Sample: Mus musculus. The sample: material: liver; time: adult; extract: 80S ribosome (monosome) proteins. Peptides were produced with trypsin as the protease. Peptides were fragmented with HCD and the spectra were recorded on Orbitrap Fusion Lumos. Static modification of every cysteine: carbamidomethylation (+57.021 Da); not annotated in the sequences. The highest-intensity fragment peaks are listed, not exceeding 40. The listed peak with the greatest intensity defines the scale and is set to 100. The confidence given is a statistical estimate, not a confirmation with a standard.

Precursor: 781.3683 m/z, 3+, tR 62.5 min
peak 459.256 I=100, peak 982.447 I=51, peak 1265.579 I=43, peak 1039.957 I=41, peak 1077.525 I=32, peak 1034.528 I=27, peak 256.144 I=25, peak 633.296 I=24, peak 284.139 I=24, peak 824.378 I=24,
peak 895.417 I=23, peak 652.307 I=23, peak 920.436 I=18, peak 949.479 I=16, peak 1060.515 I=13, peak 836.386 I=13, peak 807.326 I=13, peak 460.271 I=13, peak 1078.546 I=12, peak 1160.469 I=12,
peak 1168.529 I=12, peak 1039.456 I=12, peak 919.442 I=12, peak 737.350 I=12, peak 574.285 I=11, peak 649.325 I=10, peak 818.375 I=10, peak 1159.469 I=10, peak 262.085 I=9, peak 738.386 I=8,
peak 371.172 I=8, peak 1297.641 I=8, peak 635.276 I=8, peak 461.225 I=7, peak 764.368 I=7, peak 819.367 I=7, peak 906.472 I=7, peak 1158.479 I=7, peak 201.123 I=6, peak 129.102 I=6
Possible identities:
#1 DIK[+43.0058]HDPSLQPWSASYDPGSAK: 80%
#2 [+43.0058]-DIKHDPSLQPWSASYDPGSAK: 10%
Too few site-determining ions to place the modification firmly.
From protein: Carbonic anhydrase 3 (Ca3, P16015)
Labelled peaks under the best match:
ion	m/z
y1-H2O	129.102
a2	201.123
internal PW-CO	256.144
internal PW	284.139
internal PWS	371.172
y5	459.256
y6	574.285
y12++	633.296
b5-NH3	635.276
b5	652.307
y7	737.350
b7-H2O	818.375
b7-NH3	819.367
y8	824.378
b7	836.386
y9	895.417
b8	949.479
y10	982.447
b9-NH3	1060.515
b9	1077.525
y11	1168.529
y12	1265.579